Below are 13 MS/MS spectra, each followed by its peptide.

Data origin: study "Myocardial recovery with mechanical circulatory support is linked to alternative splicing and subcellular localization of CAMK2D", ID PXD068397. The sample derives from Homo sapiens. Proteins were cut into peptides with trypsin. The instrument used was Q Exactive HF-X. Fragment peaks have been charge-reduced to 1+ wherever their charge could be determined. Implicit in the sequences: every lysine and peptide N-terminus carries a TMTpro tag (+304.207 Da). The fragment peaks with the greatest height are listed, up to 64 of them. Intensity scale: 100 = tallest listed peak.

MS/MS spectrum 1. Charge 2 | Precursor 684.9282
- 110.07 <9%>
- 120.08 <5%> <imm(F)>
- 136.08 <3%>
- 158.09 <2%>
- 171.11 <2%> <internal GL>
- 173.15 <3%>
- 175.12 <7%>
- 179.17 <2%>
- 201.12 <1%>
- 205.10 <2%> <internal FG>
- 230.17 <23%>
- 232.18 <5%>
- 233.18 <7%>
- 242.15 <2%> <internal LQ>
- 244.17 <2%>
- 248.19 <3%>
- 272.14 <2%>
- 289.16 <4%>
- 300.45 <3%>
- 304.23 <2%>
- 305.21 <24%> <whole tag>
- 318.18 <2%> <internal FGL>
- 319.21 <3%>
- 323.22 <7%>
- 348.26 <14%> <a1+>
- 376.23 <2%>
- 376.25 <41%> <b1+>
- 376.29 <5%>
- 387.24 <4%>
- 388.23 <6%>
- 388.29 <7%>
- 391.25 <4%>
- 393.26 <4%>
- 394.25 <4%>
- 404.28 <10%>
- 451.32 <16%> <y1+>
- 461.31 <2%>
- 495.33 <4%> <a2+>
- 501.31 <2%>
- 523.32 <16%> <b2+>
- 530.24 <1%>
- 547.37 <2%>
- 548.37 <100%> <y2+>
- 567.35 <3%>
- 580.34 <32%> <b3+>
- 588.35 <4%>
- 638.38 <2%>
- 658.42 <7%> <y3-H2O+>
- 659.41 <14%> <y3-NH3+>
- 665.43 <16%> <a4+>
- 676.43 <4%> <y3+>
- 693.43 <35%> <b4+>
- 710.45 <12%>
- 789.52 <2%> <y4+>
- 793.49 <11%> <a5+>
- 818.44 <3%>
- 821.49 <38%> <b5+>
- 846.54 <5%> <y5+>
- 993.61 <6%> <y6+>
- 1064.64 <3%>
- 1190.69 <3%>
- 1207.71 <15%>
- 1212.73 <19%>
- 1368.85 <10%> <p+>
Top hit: AFGLQPK
Chance of being right: 0.99
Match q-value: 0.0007
Protein match: Dysferlin (DYSF, O75923)
Species: Homo sapiens

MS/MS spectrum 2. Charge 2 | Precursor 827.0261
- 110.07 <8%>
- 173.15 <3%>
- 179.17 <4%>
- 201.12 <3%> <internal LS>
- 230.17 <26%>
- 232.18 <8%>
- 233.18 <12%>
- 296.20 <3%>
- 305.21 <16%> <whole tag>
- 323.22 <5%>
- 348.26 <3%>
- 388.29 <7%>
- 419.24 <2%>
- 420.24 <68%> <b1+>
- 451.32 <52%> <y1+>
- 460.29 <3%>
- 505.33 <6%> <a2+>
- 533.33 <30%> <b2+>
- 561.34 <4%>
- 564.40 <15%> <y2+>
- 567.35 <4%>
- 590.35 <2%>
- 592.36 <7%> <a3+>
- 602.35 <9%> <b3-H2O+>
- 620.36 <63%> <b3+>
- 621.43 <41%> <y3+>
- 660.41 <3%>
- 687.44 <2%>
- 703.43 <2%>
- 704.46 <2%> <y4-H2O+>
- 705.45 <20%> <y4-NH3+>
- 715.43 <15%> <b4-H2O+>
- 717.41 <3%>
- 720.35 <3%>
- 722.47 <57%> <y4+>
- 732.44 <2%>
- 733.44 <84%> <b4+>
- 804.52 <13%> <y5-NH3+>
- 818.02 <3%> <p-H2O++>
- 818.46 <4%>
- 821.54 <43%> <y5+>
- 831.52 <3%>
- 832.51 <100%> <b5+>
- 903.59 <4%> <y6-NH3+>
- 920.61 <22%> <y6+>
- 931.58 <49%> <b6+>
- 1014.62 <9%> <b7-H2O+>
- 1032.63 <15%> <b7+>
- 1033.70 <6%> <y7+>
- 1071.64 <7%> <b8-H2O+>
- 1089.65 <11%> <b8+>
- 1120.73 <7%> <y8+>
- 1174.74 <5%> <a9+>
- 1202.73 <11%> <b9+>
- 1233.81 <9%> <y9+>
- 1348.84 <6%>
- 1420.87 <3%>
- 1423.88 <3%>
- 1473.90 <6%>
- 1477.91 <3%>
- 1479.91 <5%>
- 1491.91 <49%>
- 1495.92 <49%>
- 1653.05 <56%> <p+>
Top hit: DLSLVVTGLK
Chance of being right: 0.99
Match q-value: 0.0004
Protein match: Titin (TTN, Q8WZ42)
Species: Homo sapiens

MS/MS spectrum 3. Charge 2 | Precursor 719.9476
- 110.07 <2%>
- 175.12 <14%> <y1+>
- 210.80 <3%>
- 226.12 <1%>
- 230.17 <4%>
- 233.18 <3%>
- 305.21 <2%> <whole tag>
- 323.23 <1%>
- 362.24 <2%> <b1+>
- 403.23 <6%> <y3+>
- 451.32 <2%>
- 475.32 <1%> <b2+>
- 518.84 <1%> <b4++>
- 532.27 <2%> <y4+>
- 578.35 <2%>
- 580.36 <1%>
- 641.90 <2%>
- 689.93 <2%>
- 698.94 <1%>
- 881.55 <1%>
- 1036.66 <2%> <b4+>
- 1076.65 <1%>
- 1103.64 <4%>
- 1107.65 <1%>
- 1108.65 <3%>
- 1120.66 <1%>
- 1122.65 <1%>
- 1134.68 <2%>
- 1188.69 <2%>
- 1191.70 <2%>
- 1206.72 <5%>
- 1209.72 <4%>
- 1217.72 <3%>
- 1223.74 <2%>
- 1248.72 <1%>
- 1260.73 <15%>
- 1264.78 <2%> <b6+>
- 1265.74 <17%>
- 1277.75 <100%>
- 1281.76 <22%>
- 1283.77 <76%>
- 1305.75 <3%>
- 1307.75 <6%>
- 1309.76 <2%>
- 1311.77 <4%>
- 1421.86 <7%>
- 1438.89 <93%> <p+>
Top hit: GLKEVER
Chance of being right: 0.90
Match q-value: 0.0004

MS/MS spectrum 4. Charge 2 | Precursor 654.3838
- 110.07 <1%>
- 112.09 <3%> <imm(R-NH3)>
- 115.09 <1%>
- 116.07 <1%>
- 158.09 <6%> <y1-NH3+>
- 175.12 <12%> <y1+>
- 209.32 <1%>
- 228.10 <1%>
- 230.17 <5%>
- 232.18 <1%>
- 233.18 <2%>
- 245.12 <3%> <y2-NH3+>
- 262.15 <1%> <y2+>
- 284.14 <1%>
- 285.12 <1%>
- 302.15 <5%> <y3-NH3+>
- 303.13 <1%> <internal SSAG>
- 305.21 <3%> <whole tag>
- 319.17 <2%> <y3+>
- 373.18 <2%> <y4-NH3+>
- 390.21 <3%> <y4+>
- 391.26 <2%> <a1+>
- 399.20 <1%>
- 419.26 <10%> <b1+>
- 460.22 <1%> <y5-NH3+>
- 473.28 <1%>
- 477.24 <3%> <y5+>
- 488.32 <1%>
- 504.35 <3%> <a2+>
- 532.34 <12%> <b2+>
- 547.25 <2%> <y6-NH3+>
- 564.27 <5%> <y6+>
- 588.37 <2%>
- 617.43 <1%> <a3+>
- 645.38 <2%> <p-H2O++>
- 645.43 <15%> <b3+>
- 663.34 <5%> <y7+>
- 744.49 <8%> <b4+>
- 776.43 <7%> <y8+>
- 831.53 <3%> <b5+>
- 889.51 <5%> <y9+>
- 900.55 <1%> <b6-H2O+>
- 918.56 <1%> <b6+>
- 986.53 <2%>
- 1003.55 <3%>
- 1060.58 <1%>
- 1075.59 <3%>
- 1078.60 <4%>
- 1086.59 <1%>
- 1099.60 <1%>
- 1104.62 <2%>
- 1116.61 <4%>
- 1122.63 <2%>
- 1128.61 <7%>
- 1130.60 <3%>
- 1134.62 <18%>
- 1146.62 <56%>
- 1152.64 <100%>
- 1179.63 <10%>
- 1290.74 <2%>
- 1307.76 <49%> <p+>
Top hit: NILVSSAGSR
Chance of being right: 0.99
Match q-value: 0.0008
Protein match: Collagen alpha-3(VI) chain (COL6A3, P12111)
Species: Homo sapiens

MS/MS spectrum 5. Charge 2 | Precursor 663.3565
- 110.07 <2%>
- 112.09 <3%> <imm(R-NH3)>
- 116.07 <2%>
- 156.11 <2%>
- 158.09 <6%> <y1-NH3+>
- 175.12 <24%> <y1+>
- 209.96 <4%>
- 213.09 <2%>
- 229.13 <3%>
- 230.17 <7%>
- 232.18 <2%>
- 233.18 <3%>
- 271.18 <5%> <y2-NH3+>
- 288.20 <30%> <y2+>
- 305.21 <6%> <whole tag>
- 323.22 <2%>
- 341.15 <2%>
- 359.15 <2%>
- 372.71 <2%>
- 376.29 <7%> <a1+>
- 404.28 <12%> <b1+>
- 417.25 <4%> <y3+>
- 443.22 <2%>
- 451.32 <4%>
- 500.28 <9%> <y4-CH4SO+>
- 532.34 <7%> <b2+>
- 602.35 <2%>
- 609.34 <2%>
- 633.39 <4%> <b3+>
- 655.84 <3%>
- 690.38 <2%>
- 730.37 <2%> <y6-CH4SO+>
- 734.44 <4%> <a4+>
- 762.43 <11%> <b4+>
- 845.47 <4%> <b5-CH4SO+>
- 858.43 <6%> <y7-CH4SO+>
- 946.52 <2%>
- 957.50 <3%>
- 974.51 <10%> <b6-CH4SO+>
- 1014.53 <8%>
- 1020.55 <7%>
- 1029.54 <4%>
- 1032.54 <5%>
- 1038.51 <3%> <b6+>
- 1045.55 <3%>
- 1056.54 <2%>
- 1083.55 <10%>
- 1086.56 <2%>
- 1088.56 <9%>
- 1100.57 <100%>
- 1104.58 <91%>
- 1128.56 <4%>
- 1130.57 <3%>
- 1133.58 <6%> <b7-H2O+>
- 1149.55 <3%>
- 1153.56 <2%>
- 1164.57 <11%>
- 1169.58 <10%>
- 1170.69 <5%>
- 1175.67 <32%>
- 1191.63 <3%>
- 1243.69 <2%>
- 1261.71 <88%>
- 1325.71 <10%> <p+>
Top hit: VQTEM[Oxidation]ELR
Chance of being right: 0.99
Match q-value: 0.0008
Protein match: Histone-lysine N-methyltransferase SMYD1 (SMYD1, Q8NB12)
Species: Homo sapiens

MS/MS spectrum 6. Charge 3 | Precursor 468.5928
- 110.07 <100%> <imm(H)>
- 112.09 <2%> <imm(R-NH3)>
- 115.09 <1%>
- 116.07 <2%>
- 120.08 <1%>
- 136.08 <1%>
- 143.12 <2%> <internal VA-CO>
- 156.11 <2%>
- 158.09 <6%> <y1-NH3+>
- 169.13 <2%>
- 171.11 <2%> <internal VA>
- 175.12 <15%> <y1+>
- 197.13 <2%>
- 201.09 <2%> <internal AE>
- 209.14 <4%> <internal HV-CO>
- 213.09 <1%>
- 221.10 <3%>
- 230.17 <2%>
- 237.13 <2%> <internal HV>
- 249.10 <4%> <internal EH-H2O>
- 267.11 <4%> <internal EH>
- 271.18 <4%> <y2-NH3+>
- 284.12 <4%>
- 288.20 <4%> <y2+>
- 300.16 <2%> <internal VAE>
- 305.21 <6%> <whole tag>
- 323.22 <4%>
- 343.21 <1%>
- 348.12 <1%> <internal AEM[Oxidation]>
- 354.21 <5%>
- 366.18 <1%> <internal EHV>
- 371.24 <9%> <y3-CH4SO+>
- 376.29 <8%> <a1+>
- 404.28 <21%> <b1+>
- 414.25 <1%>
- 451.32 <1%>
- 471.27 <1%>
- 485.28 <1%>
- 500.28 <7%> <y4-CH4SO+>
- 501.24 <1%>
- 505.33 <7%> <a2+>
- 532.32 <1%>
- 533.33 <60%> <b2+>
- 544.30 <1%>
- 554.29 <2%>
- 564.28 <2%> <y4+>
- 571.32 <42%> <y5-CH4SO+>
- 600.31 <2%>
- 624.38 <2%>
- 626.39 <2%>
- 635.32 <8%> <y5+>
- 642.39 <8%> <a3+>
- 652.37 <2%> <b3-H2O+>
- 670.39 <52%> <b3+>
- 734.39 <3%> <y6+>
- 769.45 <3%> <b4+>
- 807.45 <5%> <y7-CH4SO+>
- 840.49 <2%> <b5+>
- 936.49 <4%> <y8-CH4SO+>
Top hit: VEHVAEM[Oxidation]LR
Chance of being right: 0.99
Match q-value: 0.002
Protein match: Tripartite motif-containing protein 54 (TRIM54, Q9BYV2)
Species: Homo sapiens

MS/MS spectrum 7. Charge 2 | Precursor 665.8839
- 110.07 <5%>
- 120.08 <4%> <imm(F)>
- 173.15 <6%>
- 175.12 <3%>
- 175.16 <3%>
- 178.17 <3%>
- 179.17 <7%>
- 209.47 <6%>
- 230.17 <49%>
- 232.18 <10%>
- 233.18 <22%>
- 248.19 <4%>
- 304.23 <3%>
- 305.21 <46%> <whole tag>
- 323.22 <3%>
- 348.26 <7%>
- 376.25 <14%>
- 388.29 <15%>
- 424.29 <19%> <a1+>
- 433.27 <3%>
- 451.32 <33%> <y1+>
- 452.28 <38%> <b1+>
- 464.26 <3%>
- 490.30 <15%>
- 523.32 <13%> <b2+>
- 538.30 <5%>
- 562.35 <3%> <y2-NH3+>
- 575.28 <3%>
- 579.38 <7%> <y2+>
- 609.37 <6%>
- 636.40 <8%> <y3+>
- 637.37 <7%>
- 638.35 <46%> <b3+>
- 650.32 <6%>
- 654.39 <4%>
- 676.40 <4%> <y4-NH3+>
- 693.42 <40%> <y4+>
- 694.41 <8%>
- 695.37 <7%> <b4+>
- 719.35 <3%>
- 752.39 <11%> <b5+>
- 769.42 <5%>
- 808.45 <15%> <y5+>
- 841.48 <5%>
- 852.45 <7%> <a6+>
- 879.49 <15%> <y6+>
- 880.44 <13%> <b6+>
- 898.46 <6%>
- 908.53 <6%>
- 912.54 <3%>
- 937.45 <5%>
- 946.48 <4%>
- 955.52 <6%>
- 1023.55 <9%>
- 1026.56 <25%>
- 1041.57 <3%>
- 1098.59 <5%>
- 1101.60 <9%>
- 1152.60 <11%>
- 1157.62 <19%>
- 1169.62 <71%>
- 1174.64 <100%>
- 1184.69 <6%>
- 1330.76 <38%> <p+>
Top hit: FADGGQK
Chance of being right: 0.99
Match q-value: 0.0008

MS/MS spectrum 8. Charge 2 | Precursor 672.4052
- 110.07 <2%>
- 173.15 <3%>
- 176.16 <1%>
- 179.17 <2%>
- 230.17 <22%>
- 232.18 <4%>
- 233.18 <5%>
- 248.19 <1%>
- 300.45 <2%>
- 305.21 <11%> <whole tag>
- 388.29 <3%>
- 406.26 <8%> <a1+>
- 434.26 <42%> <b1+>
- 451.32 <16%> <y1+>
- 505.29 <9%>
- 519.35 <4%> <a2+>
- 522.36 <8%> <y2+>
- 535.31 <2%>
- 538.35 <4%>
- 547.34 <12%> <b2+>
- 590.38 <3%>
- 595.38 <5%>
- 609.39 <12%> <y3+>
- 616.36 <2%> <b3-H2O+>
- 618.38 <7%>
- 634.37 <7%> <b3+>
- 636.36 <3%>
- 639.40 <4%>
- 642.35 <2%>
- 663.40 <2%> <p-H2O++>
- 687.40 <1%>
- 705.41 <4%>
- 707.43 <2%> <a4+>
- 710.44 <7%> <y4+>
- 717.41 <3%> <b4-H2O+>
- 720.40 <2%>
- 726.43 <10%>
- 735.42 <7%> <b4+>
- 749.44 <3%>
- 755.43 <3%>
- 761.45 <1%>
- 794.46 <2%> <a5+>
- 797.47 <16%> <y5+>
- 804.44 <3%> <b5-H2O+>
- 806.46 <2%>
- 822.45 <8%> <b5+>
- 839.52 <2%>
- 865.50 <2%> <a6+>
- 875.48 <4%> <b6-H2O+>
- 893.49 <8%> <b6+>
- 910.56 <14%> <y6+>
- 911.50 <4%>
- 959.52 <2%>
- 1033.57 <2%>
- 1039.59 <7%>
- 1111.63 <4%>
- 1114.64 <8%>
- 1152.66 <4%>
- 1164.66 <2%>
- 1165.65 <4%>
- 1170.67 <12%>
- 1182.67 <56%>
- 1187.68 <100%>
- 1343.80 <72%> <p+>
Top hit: EISTSAK
Chance of being right: 0.99
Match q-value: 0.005
Protein match: Titin (TTN, Q8WZ42)
Species: Homo sapiens

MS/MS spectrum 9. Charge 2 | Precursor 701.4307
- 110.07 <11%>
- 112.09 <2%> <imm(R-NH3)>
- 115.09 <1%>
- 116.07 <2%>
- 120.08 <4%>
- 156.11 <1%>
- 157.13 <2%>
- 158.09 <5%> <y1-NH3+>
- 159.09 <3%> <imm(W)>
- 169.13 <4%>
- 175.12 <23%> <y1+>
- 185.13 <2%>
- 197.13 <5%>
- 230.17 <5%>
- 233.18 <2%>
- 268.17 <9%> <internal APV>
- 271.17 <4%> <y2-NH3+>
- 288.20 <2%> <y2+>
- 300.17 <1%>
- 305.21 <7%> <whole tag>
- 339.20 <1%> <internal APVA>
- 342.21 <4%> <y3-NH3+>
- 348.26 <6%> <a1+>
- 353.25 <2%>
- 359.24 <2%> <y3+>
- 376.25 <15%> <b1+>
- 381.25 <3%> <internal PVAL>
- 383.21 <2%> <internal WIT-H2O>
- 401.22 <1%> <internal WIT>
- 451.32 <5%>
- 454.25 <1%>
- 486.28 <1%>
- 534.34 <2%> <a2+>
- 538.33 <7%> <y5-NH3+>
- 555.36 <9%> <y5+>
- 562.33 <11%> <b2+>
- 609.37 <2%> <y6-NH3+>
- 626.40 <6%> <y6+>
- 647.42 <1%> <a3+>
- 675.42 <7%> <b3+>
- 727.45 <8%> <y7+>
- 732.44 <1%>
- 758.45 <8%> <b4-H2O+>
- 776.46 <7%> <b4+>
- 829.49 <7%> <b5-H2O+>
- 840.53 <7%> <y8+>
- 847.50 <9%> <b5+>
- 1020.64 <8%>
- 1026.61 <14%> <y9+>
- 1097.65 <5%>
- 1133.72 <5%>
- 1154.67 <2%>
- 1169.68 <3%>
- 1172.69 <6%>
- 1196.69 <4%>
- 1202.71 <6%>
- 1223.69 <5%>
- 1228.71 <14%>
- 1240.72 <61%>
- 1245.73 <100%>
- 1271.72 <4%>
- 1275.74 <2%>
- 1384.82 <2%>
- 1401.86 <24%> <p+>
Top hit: AWITAPVALR
Chance of being right: 0.99
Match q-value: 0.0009
Protein match: Desmoglein-2 (DSG2, Q14126)
Species: Homo sapiens

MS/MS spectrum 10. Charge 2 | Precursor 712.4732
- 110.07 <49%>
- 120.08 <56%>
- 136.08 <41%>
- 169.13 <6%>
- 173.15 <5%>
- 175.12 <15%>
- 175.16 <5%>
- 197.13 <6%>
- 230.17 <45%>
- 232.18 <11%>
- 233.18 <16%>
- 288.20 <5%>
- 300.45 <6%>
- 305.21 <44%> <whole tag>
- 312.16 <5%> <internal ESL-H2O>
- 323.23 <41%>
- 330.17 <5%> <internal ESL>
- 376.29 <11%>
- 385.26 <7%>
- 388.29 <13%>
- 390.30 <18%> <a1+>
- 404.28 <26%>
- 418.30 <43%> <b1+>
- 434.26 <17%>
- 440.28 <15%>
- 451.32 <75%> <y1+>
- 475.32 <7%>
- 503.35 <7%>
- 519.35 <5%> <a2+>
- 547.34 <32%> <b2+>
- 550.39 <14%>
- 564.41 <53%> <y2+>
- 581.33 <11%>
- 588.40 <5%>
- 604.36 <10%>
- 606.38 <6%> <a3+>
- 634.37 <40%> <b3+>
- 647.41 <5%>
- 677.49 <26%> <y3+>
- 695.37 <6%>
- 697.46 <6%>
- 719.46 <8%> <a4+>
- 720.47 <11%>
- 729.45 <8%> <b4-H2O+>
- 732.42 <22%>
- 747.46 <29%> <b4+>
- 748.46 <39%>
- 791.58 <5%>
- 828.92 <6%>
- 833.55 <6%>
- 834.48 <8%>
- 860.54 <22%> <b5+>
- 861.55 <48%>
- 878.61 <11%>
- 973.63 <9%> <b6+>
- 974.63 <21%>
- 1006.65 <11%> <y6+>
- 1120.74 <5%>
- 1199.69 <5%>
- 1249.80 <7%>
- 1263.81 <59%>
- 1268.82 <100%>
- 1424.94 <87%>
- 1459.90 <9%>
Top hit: LESLILK
Chance of being right: 0.85
Other contenders: LTDLLLK - 0.10
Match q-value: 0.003
Protein match: FAST kinase domain-containing protein 5, mitochondrial (FASTKD5, Q7L8L6)
Species: Homo sapiens

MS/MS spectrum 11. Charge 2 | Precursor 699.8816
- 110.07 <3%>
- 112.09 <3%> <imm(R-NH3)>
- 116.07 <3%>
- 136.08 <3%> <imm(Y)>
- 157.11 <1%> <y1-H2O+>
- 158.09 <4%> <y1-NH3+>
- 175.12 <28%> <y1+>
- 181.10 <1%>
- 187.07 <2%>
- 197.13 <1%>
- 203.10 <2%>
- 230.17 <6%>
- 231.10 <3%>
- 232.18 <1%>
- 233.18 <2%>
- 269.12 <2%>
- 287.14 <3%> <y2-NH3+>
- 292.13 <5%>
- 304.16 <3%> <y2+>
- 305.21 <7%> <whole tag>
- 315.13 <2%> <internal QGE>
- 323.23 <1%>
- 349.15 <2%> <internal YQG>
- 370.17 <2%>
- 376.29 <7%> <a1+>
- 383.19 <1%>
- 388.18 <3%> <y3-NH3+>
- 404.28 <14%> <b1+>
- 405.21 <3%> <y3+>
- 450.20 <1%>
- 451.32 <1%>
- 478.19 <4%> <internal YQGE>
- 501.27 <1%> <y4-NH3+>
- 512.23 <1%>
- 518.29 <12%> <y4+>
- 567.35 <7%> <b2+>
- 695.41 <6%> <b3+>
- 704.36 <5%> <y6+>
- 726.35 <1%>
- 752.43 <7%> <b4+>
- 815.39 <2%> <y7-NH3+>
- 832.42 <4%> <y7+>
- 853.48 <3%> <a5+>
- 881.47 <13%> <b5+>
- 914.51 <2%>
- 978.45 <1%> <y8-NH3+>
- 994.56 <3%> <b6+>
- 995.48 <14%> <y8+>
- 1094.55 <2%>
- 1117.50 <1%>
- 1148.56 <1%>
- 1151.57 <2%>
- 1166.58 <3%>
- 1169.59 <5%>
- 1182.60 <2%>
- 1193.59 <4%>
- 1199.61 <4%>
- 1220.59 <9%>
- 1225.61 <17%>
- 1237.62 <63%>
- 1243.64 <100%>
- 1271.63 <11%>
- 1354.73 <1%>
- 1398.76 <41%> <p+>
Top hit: VYQGEITER
Chance of being right: 0.99
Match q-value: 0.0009
Protein match: Inter-alpha-trypsin inhibitor heavy chain H5 (ITIH5, Q86UX2)
Species: Homo sapiens

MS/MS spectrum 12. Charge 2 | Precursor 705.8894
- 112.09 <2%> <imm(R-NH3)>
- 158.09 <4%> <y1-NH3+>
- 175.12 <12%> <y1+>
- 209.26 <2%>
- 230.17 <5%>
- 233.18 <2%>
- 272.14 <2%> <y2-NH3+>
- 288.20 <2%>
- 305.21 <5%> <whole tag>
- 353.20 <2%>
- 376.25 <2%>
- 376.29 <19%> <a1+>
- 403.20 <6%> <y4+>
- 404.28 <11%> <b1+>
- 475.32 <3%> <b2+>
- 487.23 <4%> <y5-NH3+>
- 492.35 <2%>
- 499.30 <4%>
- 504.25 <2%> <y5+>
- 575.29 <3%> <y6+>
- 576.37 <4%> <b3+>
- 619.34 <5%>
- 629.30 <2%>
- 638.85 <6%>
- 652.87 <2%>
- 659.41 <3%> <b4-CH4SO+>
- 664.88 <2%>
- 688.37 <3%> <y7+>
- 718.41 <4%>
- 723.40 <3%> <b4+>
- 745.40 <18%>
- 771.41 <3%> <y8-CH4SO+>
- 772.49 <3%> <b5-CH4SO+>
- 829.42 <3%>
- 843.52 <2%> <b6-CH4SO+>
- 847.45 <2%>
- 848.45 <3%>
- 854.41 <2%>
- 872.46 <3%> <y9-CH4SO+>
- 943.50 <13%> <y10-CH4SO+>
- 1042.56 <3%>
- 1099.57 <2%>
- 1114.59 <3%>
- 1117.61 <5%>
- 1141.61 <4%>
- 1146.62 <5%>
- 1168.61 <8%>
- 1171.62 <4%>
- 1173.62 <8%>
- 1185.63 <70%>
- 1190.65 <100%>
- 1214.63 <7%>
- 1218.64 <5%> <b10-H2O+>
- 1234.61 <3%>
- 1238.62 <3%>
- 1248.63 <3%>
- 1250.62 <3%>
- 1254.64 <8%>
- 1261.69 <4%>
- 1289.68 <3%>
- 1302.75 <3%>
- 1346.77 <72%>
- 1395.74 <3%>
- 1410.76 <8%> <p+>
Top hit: VATM[Oxidation]LATGGNR
Chance of being right: 0.99
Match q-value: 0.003
Protein match: Growth hormone-inducible transmembrane protein (GHITM, Q9H3K2)
Species: Homo sapiens

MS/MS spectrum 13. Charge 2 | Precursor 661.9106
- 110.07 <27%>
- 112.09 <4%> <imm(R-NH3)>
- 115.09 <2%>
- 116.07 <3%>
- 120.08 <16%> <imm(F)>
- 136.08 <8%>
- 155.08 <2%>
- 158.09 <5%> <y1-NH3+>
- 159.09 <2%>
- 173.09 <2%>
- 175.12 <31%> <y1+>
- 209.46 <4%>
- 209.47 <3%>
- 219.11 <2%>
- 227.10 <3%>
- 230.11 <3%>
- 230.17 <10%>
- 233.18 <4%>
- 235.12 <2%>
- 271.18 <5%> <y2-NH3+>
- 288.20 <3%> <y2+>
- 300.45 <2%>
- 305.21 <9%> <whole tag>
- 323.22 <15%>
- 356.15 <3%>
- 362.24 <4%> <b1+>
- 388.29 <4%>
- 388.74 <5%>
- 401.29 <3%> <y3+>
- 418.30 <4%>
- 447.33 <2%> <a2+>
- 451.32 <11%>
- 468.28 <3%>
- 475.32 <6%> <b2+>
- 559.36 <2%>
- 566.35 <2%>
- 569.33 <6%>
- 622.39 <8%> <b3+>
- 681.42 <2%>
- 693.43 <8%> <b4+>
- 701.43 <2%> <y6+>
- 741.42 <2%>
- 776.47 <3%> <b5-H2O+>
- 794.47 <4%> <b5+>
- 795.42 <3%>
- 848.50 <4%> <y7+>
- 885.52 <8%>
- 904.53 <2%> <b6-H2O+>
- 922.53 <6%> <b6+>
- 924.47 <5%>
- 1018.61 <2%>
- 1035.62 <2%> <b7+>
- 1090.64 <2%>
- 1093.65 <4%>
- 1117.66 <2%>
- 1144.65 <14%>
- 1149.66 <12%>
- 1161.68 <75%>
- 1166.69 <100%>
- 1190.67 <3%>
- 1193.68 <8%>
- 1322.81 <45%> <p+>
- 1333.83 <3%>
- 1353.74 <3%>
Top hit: GLFATQLIR
Chance of being right: 0.99
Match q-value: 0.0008
Protein match: Protein-lysine N-trimethyltransferase SMYD5 (SMYD5, Q6GMV2)
Species: Homo sapiens